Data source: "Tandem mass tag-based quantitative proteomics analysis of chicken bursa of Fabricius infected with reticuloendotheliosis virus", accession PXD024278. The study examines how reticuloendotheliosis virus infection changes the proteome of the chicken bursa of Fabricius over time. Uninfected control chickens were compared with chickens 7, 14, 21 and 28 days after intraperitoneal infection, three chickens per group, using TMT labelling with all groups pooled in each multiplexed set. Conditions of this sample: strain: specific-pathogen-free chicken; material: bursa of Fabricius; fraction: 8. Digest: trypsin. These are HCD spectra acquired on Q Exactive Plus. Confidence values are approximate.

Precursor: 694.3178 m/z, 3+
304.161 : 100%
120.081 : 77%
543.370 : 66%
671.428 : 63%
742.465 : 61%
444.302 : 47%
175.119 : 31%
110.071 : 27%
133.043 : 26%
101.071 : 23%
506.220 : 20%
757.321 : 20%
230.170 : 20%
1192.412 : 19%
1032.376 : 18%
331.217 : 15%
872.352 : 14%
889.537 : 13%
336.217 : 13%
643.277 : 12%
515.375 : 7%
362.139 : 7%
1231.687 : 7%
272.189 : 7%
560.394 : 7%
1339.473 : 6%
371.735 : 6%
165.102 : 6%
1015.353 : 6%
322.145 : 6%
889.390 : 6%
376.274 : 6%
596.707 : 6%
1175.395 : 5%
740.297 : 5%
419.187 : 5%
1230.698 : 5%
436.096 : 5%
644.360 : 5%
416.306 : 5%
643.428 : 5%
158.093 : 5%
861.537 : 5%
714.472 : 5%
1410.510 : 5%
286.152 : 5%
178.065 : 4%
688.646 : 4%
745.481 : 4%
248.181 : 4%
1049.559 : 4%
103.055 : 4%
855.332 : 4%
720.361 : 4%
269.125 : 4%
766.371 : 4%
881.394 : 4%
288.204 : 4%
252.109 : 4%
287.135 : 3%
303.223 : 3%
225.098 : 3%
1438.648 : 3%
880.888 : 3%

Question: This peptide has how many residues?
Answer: Residue count: 15.

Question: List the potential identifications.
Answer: [TMT6plex]-TLVQAFC[Carbamidomethyl]C[Carbamidomethyl]DNHSDER
ID confidence: confident

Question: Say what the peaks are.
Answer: 304.161: y2+, 120.081: Imm-F, 543.370: b3+, 671.428: b4+, 742.465: b5+, 444.302: b2+, 175.119: y1+, 110.071: Imm-H, 133.043: Imm-C(cam), 101.071: Imm-Q, 506.220: y4+, 757.321: y6+, 230.170: intact tag, 1192.412: y9+, 1032.376: y8+, 331.217: b1+, 872.352: y7+, 889.537: b6+, 643.277: y5+, 515.375: a3+, 1339.473: y10+, 1015.353: y8-NH3+, 322.145: y5++, 889.390: b13++, 596.707: y9++, 1175.395: y9-NH3+, 740.297: y6-NH3+, 419.187: y3+, 436.096: int(C[Carbamidomethyl]C[Carbamidomethyl]D), 416.306: a2+, 158.093: y1-NH3+, 861.537: a6+, 714.472: a5+, 1410.510: y11+, 286.152: y2-H2O+, 688.646: p-NH3+++, 1049.559: b7+, 881.394: b13-NH3++ iso1, 252.109: int(NH), 287.135: y2-NH3+, 303.223: a1+, 225.098: int(HS), 1438.648: b10+, 880.888: b13-NH3++